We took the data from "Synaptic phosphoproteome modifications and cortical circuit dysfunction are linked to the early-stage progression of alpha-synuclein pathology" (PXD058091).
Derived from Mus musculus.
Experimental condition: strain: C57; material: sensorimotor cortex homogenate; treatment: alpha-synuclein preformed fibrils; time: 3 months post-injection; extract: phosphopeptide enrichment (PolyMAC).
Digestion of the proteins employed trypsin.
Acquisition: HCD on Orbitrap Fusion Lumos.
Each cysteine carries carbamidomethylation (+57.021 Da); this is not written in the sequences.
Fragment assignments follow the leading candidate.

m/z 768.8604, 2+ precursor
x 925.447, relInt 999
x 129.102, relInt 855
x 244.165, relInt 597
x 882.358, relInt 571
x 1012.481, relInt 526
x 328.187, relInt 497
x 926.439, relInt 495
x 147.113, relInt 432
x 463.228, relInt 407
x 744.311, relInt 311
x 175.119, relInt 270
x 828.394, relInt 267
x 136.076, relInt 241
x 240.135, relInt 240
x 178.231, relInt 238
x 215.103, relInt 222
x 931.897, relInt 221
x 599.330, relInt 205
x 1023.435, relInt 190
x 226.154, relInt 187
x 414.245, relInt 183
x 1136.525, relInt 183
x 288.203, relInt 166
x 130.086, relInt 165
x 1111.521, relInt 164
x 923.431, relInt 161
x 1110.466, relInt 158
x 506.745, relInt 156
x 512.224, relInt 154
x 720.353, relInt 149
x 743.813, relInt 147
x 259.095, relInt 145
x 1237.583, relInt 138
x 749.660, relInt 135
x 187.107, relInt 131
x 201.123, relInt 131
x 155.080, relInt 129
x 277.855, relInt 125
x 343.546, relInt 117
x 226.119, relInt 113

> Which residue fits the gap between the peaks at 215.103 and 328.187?
gap=113.084; residue=leucine or isoleucine (L/I); residue mass=113.084

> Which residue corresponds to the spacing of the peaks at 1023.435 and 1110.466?
Subtraction gives 87.031, which matches the residue mass of serine (S) (87.032).

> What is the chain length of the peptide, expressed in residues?
Length: 15 residues.

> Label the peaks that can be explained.
y1 +R (175.119), y2 +L (288.203), y4 +GS(ph) (512.224), y10 (1023.435), y11 +S (1110.466), b2 +VD (215.103), b3 +I (328.187), y4-98 (414.245), y6-98 (599.330), y9-98 (828.394), y10-98 (925.447), y10-98^2 (463.228), y11-98 (1012.481), y11-98^2 (506.745), a2 (187.107), internal PG (155.080)

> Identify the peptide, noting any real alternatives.
VDIVSPGGDNAGS(ph)LR
Reliability: near certain

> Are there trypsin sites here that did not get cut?
None present.

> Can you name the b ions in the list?
b2 and b3.

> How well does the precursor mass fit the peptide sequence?
That is an error of +5.3 ppm, since the calculated m/z is 768.8563.

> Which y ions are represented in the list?
y1, y2, y4, y10 and y11.